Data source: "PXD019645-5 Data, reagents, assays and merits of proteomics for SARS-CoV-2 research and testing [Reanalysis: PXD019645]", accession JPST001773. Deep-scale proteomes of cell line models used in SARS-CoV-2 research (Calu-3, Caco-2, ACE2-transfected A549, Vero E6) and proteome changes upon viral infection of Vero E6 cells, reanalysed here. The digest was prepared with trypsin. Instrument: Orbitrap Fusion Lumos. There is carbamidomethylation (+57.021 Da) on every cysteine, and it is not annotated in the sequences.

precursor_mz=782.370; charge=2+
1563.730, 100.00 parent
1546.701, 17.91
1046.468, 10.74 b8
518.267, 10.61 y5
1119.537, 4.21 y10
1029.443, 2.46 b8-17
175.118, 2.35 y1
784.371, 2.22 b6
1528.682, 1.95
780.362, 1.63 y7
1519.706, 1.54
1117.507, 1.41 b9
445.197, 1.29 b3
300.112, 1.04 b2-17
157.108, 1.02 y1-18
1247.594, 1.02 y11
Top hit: RCQPIEFDATGNR (99%)
Theoretical neutral mass: 1562.7260 Da | Precursor neutral mass: 1562.725 Da